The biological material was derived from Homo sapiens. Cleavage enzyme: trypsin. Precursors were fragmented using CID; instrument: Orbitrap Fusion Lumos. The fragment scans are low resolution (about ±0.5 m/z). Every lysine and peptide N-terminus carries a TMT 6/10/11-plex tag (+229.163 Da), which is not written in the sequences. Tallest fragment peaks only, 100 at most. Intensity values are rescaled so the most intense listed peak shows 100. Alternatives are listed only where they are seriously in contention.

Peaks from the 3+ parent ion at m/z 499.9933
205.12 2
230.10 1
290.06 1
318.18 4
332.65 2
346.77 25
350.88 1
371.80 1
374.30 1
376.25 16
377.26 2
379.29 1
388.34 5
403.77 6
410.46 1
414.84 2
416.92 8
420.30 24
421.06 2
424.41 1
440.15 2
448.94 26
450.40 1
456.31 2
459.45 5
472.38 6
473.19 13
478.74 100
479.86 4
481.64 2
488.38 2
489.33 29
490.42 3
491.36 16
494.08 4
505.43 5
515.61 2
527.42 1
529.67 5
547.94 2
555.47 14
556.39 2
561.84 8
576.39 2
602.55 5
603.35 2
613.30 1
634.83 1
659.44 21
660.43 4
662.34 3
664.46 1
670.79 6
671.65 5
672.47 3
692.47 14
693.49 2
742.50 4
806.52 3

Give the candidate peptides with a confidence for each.
* LLVHM(+15.99)GLLK - 99%

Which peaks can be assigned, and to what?
y2 = 489.33 | b6^2+ = 448.94 | b4^2+ = 346.77 | b5^2+ = 420.30 | y4 = 659.44 | y1 = 376.25 | b3 = 555.47 | b4 = 692.47 | b8^2+ = 561.84 | y5^2+ = 403.77 | b7^2+ = 505.43 | y3 = 602.55 | y4 iso1 = 660.43 | y5 = 806.52 | y2 iso1 = 490.42 | b3 iso1 = 556.39 | b4 iso1 = 693.49 | y1 iso1 = 377.26 | y3 iso1 = 603.35

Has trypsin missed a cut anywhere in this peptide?
No missed cleavages.

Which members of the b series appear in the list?
b3, b4, b5, b6, b7 and b8.